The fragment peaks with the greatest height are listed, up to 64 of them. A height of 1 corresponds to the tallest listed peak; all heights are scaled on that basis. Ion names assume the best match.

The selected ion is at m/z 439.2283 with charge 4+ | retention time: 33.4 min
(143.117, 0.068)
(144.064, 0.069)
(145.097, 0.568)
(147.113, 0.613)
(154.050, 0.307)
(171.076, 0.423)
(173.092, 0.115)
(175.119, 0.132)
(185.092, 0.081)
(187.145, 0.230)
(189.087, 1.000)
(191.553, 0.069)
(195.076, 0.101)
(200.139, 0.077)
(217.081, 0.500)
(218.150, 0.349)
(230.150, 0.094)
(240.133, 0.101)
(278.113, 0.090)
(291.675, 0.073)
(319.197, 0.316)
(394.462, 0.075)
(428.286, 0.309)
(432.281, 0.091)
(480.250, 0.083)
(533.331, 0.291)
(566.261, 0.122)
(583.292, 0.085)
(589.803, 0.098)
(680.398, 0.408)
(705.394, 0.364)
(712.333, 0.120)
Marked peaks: y1 +K = 147.113, y2 +A = 218.150, y3 +T = 319.197, y4 +L = 432.281, y5 +T = 533.331, y6 +F = 680.398, b2 +SE = 217.081, y2-H2O = 200.139, a2 = 189.087, int. TA-CO = 145.097, int. TA = 173.092, int. TK = 230.150
Best match: SEETKQNEKFTLTAK (99%)
Formula: C75H124N20O28
Calculated monoisotopic mass: 1752.8894 Da
Precursor error: -3.0 ppm
Intensity explained: 60%
Backbone bonds with an ion: 7 of 14
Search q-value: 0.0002
Protein: Complement C3 (C3, A0A9L0RG95)
Location: 1394-1408
Organism: Equus caballus
Residues whose order the peaks leave open: S1-E2, E3-K9

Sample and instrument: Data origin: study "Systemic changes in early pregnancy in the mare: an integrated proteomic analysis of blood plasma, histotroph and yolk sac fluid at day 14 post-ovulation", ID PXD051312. The sample is from Equus caballus. Protease used: trypsin. Fragmentation was done with HCD.